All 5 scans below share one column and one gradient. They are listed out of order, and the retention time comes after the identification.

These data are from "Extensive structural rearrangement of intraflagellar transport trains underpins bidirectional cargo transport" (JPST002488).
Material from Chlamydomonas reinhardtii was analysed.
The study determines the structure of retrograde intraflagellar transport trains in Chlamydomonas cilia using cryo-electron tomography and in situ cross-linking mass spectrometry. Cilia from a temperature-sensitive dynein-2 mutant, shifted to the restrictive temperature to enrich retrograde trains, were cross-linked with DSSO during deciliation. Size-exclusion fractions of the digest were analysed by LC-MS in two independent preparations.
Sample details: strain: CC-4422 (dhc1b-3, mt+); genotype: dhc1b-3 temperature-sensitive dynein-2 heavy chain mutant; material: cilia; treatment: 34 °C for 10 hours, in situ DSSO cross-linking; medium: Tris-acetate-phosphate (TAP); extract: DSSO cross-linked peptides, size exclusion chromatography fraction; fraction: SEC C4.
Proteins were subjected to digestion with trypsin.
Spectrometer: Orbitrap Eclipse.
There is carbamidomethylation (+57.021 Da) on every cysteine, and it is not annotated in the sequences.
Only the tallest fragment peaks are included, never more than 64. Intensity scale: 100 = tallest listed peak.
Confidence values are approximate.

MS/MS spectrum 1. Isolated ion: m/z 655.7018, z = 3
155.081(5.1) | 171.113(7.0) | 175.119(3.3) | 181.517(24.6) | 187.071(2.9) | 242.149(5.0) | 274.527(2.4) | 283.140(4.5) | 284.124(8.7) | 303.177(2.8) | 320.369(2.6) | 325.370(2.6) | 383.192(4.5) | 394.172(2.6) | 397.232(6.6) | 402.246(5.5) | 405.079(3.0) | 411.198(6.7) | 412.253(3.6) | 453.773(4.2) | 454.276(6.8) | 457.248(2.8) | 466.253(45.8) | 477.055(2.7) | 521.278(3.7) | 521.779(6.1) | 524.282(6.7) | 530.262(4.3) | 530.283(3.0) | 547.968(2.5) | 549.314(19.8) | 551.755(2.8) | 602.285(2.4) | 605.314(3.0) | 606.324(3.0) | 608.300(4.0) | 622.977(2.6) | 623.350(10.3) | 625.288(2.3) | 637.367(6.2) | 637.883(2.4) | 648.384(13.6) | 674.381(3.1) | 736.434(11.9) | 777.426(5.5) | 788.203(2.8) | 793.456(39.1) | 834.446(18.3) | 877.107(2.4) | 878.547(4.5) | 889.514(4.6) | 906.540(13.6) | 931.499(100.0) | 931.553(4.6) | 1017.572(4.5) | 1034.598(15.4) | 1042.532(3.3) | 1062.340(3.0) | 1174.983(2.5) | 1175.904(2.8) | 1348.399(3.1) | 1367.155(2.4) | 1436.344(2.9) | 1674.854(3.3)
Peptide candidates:
1) VPANQILGLQPGEVFVQR | 98%
Peaks accounted for: 155.081 -> internal PG | 171.113 -> internal LG | 175.119 -> y1 | 187.071 -> internal GE | 242.149 -> internal QI | 283.140 -> internal PAN | 284.124 -> internal PGE | 303.177 -> y2 | 383.192 -> internal PGEV | 402.246 -> y3 | 411.198 -> internal PANQ | 412.253 -> internal QILG | 457.248 -> y8-H2O^2 | 466.253 -> y8^2 | 521.278 -> y9-H2O^2 | 524.282 -> internal PANQI | 530.262 -> internal PGEVF | 530.283 -> y9^2 | 549.314 -> y4 | 606.324 -> b6-NH3 | 623.350 -> b6 | 637.367 -> internal PANQIL | 648.384 -> y5 | 736.434 -> b7 | 777.426 -> y6 | 793.456 -> b8 | 834.446 -> y7 | 878.547 -> a9 | 889.514 -> b9-NH3 | 906.540 -> b9 | 931.499 -> y8 | 1017.572 -> b10-NH3 | 1034.598 -> b10 | 1042.532 -> y9-NH3
Recorded at 65.9 min

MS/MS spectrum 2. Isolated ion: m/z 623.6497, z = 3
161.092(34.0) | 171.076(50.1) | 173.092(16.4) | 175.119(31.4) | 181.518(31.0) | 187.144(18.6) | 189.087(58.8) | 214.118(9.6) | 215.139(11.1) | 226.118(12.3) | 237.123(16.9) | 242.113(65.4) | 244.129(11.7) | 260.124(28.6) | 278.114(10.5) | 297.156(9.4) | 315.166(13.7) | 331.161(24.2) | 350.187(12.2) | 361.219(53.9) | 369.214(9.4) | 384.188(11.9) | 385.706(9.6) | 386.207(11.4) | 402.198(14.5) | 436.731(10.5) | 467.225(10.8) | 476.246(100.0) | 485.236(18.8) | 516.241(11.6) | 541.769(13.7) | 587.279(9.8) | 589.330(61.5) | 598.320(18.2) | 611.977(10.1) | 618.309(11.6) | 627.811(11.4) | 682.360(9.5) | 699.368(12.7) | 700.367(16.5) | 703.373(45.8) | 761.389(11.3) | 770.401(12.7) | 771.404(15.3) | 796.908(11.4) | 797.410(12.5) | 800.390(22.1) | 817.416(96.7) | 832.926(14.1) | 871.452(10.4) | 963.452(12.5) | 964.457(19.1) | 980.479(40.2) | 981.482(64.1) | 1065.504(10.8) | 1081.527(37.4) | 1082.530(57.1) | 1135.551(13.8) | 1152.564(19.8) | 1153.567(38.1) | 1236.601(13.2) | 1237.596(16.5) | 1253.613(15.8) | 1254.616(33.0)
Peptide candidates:
1) STAAATLTATYNNLDSVR | 99%
Peaks accounted for: 161.092 -> a2 | 171.076 -> b2-H2O | 173.092 -> internal TA | 175.119 -> y1 | 187.144 -> internal TL-CO | 189.087 -> b2 | 214.118 -> internal AAA | 215.139 -> internal TL | 226.118 -> internal TAA-H2O | 242.113 -> b3-H2O | 244.129 -> internal TAA | 260.124 -> b3 | 278.114 -> internal YN | 315.166 -> internal TAAA | 331.161 -> b4 | 361.219 -> y3 | 384.188 -> b5-H2O | 402.198 -> b5 | 476.246 -> y4 | 485.236 -> b6-H2O | 589.330 -> y5 | 598.320 -> b7-H2O | 618.309 -> y11-H2O^2 | 699.368 -> b8-H2O | 703.373 -> y6 | 770.401 -> b9-H2O | 800.390 -> y7-NH3 | 817.416 -> y7 | 871.452 -> b10-H2O | 963.452 -> y8-NH3 | 980.479 -> y8 | 1081.527 -> y9 | 1152.564 -> y10 | 1253.613 -> y11
Recorded at 49.2 min

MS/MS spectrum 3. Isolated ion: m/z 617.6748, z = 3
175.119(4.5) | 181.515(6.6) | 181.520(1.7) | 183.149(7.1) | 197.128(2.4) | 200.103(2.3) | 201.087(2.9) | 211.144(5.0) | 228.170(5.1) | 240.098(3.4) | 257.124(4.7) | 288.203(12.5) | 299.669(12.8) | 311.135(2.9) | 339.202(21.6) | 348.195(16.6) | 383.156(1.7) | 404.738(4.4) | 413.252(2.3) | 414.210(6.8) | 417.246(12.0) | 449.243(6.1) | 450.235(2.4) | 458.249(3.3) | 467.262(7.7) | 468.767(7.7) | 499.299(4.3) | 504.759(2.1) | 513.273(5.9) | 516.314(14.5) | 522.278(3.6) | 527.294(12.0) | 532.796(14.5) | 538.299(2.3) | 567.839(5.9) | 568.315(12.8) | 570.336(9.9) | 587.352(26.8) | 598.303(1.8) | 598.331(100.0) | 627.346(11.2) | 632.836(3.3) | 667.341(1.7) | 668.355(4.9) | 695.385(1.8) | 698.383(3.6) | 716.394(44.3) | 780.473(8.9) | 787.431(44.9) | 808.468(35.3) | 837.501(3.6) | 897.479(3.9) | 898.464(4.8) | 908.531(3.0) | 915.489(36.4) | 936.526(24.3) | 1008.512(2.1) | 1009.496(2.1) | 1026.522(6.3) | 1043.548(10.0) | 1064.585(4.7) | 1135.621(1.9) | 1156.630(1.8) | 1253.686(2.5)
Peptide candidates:
1) REQLAPLQQAEAVEIR | 99%
Peaks accounted for: 175.119 -> y1 | 183.149 -> internal PL-CO | 200.103 -> internal QA | 201.087 -> internal AE | 211.144 -> internal PL | 257.124 -> internal QQ | 288.203 -> y2 | 299.669 -> b5^2 | 339.202 -> internal PLQ | 348.195 -> b6^2 | 404.738 -> b7^2 | 414.210 -> b3 | 417.246 -> y3 | 449.243 -> y8-H2O^2 | 458.249 -> y8^2 | 467.262 -> internal PLQQ | 468.767 -> b8^2 | 499.299 -> a4 | 513.273 -> y9-H2O^2 | 516.314 -> y4 | 522.278 -> y9^2 | 527.294 -> b4 | 532.796 -> b9^2 | 538.299 -> internal PLQQA | 568.315 -> b10^2 | 570.336 -> a5 | 587.352 -> y5 | 598.331 -> b5 | 627.346 -> y11^2 | 632.836 -> b11^2 | 667.341 -> internal PLQQAE | 668.355 -> b12^2 | 695.385 -> b6 | 698.383 -> y6-H2O | 716.394 -> y6 | 780.473 -> a7 | 787.431 -> y7 | 808.468 -> b7 | 897.479 -> y8-H2O | 898.464 -> y8-NH3 | 908.531 -> a8 | 915.489 -> y8 | 936.526 -> b8 | 1026.522 -> y9-NH3 | 1043.548 -> y9 | 1064.585 -> b9 | 1135.621 -> b10 | 1156.630 -> y10 | 1253.686 -> y11
Recorded at 40.1 min

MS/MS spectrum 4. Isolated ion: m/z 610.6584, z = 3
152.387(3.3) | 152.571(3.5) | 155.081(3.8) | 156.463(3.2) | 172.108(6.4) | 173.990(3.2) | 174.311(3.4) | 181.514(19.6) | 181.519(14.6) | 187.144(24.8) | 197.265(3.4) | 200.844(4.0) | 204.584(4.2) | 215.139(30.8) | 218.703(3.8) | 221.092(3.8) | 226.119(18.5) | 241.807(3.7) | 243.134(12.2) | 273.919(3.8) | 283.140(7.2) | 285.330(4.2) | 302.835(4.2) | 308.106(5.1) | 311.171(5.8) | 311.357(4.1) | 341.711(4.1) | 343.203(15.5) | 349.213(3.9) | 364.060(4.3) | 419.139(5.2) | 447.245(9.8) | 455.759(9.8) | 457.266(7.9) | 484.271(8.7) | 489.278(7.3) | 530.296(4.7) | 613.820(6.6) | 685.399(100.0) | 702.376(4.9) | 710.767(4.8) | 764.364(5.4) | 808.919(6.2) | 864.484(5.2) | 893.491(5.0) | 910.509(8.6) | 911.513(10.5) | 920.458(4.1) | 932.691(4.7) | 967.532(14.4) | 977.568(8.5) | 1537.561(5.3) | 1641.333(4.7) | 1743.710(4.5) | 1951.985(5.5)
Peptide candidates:
1) TLLEFCVGPQPVSNLR | 99%
Peaks accounted for: 155.081 -> internal GP | 187.144 -> a2 | 215.139 -> b2 | 226.119 -> internal PQ | 243.134 -> internal LE | 283.140 -> internal GPQ | 308.106 -> internal FC | 343.203 -> y6^2 | 447.245 -> y8-NH3^2 | 455.759 -> y8^2 | 457.266 -> b4 | 484.271 -> y9^2 | 489.278 -> y4 | 613.820 -> y11^2 | 685.399 -> y6 | 764.364 -> b6 | 893.491 -> y8-NH3 | 910.509 -> y8 | 920.458 -> b8 | 967.532 -> y9
Recorded at 64.4 min

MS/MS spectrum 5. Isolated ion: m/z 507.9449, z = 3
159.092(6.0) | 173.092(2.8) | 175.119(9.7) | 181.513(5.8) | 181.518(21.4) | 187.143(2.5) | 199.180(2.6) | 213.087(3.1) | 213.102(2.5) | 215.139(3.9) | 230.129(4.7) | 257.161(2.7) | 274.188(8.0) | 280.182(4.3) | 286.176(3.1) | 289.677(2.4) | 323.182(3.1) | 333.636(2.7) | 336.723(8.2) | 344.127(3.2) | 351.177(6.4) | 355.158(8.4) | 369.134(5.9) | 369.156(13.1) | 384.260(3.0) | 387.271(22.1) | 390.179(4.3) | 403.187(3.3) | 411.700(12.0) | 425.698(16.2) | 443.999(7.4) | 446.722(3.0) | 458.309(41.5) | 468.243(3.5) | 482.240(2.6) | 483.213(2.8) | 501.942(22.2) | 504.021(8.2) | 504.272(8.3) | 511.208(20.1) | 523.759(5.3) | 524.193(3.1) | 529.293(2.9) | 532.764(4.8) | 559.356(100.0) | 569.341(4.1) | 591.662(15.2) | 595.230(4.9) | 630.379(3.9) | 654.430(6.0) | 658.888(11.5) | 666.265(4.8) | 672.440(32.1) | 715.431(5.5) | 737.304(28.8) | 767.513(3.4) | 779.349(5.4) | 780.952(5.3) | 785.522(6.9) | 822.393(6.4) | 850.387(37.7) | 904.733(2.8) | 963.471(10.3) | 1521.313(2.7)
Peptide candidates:
1) AAAHCPELLTALVR | 99%
Peaks accounted for: 173.092 -> internal TA | 175.119 -> y1 | 187.143 -> internal LT-CO | 215.139 -> internal LT | 257.161 -> y2-NH3 | 274.188 -> y2 | 280.182 -> y5^2 | 286.176 -> internal LTA | 323.182 -> a4 | 336.723 -> y6^2 | 351.177 -> b4 | 369.134 -> internal AHC | 369.156 -> b7^2 | 384.260 -> y7-H2O^2 | 387.271 -> y3 | 425.698 -> b8^2 | 458.309 -> y4 | 482.240 -> b9^2 | 483.213 -> a5 | 501.942 -> p-H2O^3 | 511.208 -> b5 | 523.759 -> b10-H2O^2 | 524.193 -> internal HCPE | 532.764 -> b10^2 | 559.356 -> y5 | 654.430 -> y6-H2O | 672.440 -> y6 | 737.304 -> b7 | 767.513 -> y7-H2O | 785.522 -> y7 | 822.393 -> a8 | 850.387 -> b8 | 963.471 -> b9
Recorded at 43.9 min